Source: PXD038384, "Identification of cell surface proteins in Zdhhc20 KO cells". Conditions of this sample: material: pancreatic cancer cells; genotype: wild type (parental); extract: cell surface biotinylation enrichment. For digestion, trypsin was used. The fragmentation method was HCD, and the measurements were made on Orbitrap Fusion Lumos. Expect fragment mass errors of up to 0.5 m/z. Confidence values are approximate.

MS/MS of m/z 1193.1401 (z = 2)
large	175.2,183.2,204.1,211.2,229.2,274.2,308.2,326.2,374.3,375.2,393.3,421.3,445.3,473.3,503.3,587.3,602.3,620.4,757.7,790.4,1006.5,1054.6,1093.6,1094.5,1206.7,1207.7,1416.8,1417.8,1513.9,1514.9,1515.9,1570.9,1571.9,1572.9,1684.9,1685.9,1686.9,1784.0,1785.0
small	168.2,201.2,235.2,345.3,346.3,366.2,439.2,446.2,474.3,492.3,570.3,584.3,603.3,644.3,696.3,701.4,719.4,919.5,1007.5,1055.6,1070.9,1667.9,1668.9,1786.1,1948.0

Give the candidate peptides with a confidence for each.
EVPLYVNGPPIISSEAVQFAVR, firm, 99%

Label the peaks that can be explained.
175.2 -> y1+ | 201.2 -> a2+ | 211.2 -> b2-H2O+ | 229.2 -> b2+ | 274.2 -> y2+ | 308.2 -> b3-H2O+ | 326.2 -> b3+ | 345.3 -> y3+ | 421.3 -> b4-H2O+ | 439.2 -> b4+ | 492.3 -> y4+ | 584.3 -> b5-H2O+ | 602.3 -> b5+ | 620.4 -> y5+ | 701.4 -> b6+ | 719.4 -> y6+ | 757.7 -> y14++ | 790.4 -> y7+ | 919.5 -> y8+ | 1006.5 -> y9+ | 1007.5 -> y9+ iso1 | 1093.6 -> y10+ | 1094.5 -> y10+ iso1 | 1206.7 -> y11+ | 1207.7 -> y11+ iso1 | 1416.8 -> y13+ | 1417.8 -> y13+ iso1 | 1513.9 -> y14+ | 1514.9 -> y14+ iso1 | 1570.9 -> y15+ | 1571.9 -> y15+ iso1 | 1667.9 -> y16-NH3+ | 1668.9 -> y16-NH3+ iso1 | 1684.9 -> y16+ | 1784.0 -> y17+

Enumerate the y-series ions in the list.
y1, y2, y3, y4, y5, y6, y7, y8, y9, y10, y11, y13, y14, y15, y16 and y17.

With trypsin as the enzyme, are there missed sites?
No missed cleavages.